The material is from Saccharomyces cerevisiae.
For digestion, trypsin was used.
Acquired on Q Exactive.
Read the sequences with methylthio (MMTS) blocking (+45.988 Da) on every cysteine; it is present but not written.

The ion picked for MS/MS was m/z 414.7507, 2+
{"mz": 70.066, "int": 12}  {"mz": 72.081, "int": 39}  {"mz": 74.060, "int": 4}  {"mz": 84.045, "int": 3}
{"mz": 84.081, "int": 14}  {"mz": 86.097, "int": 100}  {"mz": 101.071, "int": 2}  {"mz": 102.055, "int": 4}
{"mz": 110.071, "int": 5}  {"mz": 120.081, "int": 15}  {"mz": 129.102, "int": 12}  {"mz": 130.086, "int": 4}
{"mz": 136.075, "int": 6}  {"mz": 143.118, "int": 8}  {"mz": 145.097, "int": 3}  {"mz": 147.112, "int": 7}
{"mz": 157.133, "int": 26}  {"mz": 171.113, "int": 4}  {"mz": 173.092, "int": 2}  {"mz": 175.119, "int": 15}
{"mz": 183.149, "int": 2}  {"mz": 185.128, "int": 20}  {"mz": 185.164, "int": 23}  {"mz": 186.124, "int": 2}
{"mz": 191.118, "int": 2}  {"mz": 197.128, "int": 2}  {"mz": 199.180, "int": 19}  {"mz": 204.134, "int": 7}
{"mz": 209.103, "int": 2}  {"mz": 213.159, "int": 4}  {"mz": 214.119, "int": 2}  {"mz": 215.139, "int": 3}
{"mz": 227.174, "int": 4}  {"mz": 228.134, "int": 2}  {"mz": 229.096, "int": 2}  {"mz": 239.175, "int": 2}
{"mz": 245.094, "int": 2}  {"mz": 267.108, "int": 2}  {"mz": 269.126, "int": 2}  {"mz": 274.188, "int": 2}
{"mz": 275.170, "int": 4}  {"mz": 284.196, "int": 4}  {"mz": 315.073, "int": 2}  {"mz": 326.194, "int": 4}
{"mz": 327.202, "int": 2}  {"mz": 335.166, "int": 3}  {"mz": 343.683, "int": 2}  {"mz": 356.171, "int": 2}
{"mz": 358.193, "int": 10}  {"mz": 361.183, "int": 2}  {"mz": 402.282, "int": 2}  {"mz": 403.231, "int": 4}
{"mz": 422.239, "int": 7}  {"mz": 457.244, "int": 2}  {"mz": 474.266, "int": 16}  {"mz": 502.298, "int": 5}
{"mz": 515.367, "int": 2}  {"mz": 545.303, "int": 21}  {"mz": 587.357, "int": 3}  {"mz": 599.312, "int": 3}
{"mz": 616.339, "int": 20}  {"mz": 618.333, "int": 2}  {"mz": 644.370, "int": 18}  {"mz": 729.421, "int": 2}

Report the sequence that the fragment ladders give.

Precursor m/z 414.7507, charge 2+, neutral mass 827.487 Da.

Take water plus a proton (19.018) as the start and read the y series from the C-terminus:
y1 175.119: +156.101 = R
y3 403.231: +228.112 = perhaps D + L/I, or E + V, or M + P (order unknown)
y4 502.298: +99.067 = V
y5 616.339: +114.041 = N
y6 729.421: +113.082 = L/I
Spacing between the final y ion and MH+: 99.07 = V

Reading the b ions from the N-terminus, with a proton (1.007) as the start:
b2 213.159: +212.152 = perhaps L/I + V (order unknown)
b3 327.202: +114.043 = N

Putting the steps together: VLNV[228.112 Da]R. This is not a full sequence. I and L are not distinguished.

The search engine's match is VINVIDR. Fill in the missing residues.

228.112 = ID (calculated 228.111)
Total: 827.487 Da calculated, 827.487 Da from the precursor.

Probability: 98%
Ion assignments: y1 +R at 175.119 | y3 +ID at 403.231 | y4 +V at 502.298 | y5 +N at 616.339 | y6 +I at 729.421 | b2 +VI at 213.159 | b3 +N at 327.202 | y5-NH3 at 599.312 | a2 at 185.164 | internal NV-CO at 186.124 | internal NV at 214.119 | internal IN at 228.134 | immonium V at 72.081 | immonium L/I at 86.097